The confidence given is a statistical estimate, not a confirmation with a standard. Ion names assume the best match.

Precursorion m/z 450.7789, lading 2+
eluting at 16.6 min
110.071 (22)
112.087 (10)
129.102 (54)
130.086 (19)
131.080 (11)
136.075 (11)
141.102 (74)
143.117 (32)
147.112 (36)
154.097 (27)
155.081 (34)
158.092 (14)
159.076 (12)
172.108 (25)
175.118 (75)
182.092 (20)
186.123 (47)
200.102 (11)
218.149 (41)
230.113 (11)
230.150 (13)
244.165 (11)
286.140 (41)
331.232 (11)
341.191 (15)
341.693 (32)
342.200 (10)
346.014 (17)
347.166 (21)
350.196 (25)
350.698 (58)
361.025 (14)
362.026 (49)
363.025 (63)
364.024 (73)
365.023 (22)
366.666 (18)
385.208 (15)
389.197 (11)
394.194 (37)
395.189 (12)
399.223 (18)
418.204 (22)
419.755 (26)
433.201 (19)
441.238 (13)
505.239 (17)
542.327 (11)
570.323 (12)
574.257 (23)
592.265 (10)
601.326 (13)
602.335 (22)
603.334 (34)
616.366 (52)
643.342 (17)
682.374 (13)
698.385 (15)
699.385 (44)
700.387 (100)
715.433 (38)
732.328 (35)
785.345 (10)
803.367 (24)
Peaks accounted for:
147.112 → y(1)+
218.149 → y(2)+
331.232 → y(3)+
616.366 → y(6)+
715.433 → y(7)+
186.123 → b(1)+
570.323 → b(5)+
129.102 → y(1)-H2O+
130.086 → y(1)-NH3+
542.327 → a(5)+
Candidate: (cam)-KVGEVIAK
Match probability: 85%
Molecular formula: C40H73N11O12
Precursor mass error: -0.9 ppm
Cleavages seen: 5 of 7
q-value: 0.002
Measured neutral mass: 899.543 Da
Stretches of unproven order: G3-V5

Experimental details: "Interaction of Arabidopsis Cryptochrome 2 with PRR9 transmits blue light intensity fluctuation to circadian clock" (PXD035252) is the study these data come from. Source organism: Arabidopsis thaliana. The study asks how blue light intensity reaches the Arabidopsis circadian clock, showing that CRY2 binds the clock protein PRR9 and limits its phosphorylation. Immunoprecipitation-mass spectrometry of PRR9-GFP from blue-light-exposed transgenic seedlings, in biological replicates, was used to map in vivo PRR9 phosphorylation sites. Digestion was done with trypsin. Instrument and fragmentation method: Orbitrap Fusion Lumos, HCD.